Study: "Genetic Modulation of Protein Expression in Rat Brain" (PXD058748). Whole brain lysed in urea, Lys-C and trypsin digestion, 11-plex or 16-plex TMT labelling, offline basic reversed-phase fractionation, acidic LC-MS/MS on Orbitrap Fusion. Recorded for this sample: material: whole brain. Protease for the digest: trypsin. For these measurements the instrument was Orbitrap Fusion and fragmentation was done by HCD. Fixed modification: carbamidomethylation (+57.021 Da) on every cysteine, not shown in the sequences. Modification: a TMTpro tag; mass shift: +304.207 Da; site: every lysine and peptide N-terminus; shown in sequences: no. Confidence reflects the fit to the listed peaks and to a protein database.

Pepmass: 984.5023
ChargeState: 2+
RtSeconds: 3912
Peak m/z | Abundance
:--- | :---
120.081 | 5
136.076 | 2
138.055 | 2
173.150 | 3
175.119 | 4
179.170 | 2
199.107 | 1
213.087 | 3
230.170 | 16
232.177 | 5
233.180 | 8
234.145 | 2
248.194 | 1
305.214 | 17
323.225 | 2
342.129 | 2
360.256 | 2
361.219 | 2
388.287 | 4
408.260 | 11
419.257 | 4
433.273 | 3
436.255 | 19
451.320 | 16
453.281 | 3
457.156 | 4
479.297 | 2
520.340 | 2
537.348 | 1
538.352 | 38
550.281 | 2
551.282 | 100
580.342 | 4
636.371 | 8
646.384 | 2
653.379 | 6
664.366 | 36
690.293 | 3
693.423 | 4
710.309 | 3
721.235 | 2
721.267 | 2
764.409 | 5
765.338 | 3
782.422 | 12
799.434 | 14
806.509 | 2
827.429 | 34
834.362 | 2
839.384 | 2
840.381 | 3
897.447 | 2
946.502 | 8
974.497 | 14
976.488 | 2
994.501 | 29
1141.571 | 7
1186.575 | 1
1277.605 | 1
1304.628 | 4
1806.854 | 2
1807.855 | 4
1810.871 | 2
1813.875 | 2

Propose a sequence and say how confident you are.
MDIYFPDEDSK, probability 0.99

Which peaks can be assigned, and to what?
| m/z | ion |
|---|---|
| 120.081 | immonium F |
| 136.076 | immonium Y |
| 213.087 | int(PD) |
| 305.214 | tag ion |
| 342.129 | int(PDE) |
| 408.260 | a1 |
| 436.255 | b1 |
| 451.320 | y1 |
| 457.156 | int(PDED) |
| 520.340 | y2-H2O |
| 538.352 | y2 |
| 551.282 | b2 |
| 636.371 | a3 |
| 653.379 | y3 |
| 664.366 | b3 |
| 764.409 | y4-H2O |
| 782.422 | y4 |
| 799.434 | a4 |
| 827.429 | b4 |
| 897.447 | y5 |
| 946.502 | a5 |
| 974.497 | b5 |
| 976.488 | y6-H2O |
| 994.501 | y6 |
| 1141.571 | y7 |
| 1186.575 | b7 |
| 1304.628 | y8 |

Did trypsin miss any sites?
None.